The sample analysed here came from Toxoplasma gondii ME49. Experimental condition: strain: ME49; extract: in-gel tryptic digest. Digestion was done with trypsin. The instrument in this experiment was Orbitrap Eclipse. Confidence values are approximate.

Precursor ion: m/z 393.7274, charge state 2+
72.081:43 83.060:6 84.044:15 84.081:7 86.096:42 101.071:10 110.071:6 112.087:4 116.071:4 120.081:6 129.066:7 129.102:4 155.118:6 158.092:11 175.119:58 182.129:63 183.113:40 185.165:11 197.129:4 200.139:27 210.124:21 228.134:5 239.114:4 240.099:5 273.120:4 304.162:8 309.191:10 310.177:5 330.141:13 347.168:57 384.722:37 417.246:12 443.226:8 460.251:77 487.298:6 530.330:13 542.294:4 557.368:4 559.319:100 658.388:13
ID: QVVLGDR (99%)
Mods: none; Formula: C33H59N11O11; Monoisotopic mass: 785.4396 Da; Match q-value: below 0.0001
Assignments: y5 (559.319) | y4 (460.251) | y1 (175.119) | y3 (347.168) | immonium V (72.081) | immonium L/I (86.096) | prec-H2O(2+) (384.722) | a2 (200.139) | b2-H2O (210.124) | immonium Q-NH3 (84.044) | y6 (658.388) | y3-NH3 (330.141) | y1-NH3 (158.092) | a1 (101.071) | b3-H2O (309.191) | y4-NH3 (443.226) | b2 (228.134) | b3-NH3 (310.177) | immonium R-NH3 (112.087) | y5-NH3 (542.294) | y2-NH3 (273.120)